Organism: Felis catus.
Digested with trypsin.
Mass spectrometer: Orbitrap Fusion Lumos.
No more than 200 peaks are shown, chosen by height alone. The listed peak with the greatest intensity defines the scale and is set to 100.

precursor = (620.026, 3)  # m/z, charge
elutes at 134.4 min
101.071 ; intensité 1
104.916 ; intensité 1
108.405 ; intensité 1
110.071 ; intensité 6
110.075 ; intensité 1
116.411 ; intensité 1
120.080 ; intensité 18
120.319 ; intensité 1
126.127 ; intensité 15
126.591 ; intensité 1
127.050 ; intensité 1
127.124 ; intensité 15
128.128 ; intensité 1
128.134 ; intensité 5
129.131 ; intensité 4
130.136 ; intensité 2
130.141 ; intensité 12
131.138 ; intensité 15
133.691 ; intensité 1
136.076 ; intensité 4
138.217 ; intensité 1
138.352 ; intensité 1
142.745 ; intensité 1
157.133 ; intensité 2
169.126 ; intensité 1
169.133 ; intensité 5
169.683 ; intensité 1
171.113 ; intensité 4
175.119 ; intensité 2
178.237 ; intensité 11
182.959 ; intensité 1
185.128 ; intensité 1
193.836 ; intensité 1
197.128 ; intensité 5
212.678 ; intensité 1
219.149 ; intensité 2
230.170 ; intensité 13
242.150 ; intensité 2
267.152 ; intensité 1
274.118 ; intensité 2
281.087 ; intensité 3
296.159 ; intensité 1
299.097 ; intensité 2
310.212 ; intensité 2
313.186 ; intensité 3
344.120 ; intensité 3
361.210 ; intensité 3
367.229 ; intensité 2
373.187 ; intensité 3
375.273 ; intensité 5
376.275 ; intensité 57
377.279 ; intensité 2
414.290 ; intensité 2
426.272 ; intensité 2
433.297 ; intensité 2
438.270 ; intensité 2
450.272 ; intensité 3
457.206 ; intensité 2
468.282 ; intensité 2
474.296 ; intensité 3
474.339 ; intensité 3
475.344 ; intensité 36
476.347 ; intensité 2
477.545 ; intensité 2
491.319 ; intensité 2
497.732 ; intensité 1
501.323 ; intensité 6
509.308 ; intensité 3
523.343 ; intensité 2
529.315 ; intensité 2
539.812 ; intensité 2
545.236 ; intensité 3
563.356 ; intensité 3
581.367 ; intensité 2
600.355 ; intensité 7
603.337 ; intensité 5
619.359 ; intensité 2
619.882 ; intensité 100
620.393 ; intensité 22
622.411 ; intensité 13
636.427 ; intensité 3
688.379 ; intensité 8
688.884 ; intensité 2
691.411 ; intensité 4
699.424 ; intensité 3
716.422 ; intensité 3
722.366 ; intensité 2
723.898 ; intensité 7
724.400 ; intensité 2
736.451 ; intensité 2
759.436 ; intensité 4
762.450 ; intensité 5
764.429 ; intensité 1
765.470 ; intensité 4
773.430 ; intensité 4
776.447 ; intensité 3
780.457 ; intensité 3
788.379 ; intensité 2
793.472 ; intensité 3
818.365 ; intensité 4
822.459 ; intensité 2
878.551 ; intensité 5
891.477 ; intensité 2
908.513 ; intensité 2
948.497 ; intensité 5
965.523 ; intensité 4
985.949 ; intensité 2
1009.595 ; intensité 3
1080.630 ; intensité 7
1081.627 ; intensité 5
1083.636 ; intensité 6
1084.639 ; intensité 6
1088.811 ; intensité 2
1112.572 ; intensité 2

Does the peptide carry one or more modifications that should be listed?
Yes. Modification entry: a TMT 6/10/11-plex tag on K16.

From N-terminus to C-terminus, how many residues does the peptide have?
16 residues.

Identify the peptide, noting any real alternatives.
1) LGTPVLQALGDGNFVK[+229.1629] [near certain, 99%]

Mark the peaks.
[(101.071, "imm. Q"), (120.080, "imm. F"), (126.127, "reporter"), (127.124, "reporter"), (128.128, "reporter"), (128.134, "reporter"), (129.131, "reporter"), (130.136, "reporter"), (130.141, "reporter"), (131.138, "reporter"), (157.133, "int AL-CO"), (169.133, "int PV-CO"), (171.113, "b2"), (185.128, "int AL"), (197.128, "int PV"), (230.170, "whole tag"), (242.150, "int LQ"), (310.212, "int PVL"), (313.186, "int LQA"), (344.120, "int GDGN"), (376.275, "y1"), (377.279, "y1 isotope"), (426.272, "int LQAL"), (438.270, "int PVLQ"), (450.272, "b5-H2O"), (468.282, "b5"), (475.344, "y2"), (476.347, "y2 isotope"), (509.308, "int PVLQA"), (539.812, "y8^2"), (563.356, "b6-H2O"), (581.367, "b6"), (622.411, "y3"), (691.411, "b7-H2O"), (736.451, "y4"), (762.450, "b8-H2O"), (776.447, "y5-NH3"), (780.457, "b8"), (793.472, "y5"), (891.477, "y6-NH3"), (908.513, "y6"), (948.497, "y7-NH3"), (965.523, "y7")]

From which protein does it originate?
phosphoenolpyruvate carboxykinase (GTP) (PCK2, A0ABI7ZXR9), residues 194 to 209.

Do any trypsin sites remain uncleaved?
There are none.